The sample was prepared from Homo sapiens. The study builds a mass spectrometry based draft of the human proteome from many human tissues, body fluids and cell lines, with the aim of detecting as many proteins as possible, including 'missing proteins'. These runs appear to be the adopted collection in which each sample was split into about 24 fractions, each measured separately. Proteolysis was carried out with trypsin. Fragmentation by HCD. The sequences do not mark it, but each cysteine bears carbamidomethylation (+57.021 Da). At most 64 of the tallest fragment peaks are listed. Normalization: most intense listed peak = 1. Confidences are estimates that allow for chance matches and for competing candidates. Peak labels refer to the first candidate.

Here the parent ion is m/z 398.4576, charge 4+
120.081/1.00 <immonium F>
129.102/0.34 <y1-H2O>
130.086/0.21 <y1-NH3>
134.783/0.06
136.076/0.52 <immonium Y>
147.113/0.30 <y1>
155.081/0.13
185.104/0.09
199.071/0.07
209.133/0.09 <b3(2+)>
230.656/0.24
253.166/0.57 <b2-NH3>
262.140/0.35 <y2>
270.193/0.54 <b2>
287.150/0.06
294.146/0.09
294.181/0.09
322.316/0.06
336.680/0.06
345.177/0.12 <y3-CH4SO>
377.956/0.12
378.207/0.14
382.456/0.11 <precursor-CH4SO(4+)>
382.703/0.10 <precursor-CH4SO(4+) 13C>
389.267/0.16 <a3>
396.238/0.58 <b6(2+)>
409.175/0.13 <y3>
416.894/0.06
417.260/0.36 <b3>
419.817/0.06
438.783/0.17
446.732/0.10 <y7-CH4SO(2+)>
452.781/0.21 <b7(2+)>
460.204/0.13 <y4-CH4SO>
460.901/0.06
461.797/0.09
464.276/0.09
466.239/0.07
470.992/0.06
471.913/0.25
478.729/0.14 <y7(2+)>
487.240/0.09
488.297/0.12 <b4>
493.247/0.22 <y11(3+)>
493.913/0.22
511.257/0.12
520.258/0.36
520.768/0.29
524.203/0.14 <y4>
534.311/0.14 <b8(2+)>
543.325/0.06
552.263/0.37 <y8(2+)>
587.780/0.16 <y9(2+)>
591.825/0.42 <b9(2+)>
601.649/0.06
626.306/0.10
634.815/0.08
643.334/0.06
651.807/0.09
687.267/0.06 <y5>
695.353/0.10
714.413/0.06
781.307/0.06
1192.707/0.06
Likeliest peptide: LRFAFRIYDM(ox)DK - 99%
Bonds covered: 11 of 11; Protein's organism: Homo sapiens; Residues the ladder does not order: none